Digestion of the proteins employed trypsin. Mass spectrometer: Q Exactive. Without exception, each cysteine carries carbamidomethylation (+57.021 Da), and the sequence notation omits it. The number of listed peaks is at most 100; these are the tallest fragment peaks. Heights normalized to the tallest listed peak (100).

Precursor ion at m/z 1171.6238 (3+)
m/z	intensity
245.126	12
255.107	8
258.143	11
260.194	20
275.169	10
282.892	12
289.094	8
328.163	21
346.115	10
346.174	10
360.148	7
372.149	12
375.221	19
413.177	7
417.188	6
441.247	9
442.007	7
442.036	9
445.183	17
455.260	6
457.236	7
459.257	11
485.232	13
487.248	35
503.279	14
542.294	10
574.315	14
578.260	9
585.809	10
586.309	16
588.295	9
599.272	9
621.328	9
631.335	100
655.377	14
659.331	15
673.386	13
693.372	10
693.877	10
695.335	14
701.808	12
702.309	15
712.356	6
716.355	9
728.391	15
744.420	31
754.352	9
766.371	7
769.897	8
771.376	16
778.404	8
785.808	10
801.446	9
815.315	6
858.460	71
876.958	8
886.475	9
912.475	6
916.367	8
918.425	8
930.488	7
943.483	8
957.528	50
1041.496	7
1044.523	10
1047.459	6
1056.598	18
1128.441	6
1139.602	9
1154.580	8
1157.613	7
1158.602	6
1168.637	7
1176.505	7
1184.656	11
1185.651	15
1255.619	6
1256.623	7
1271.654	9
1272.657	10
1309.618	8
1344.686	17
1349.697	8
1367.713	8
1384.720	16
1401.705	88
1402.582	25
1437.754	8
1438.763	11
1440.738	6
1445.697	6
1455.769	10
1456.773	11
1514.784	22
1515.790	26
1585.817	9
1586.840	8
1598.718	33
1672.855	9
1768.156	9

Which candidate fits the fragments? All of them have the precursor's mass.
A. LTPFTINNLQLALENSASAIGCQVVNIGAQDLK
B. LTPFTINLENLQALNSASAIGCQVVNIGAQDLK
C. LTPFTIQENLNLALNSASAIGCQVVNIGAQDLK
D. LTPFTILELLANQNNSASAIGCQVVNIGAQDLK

C, sequence LTPFTIQENLNLALNSASAIGCQVVNIGAQDLK. Matched b and y ions by option: 17 for A, 19 for B, 24 for C and 17 for D.

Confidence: near certain, 99%
Fragment annotation: 245.13 [int(PF)], 260.19 [y2], 289.09 [int(CQ)], 328.16 [int(TPF-18)], 346.12 [int(GCQ)], 346.17 [int(TPF)], 360.15 [int(NSAS)], 372.15 [int(QEN)], 375.22 [y3], 441.25 [b4-18], 445.18 [int(GCQV)], 455.26 [int(NLNL)], 459.26 [b4], 485.23 [int(IQEN)], 503.28 [y4], 542.29 [b5-18], 574.32 [y5], 631.34 [y6], 655.38 [b6-18], 673.39 [b6], 716.36 [int(PFTIQE)], 744.42 [y7], 801.45 [b7], 858.46 [y8], 912.48 [b8-18], 930.49 [b8], 957.53 [y9], 1044.52 [b9], 1056.60 [y10], 1139.60 [b10-18], 1157.61 [b10], 1184.66 [y11], 1185.65 [y11 iso1], 1271.65 [b11], 1272.66 [b11 iso1], 1344.69 [y12], 1367.71 [b12-17], 1384.72 [b12], 1401.71 [y13], 1437.75 [b13-18], 1438.76 [b13-17], 1455.77 [b13], 1456.77 [b13 iso1], 1514.78 [y14], 1515.79 [y14 iso1], 1585.82 [y15], 1672.86 [y16]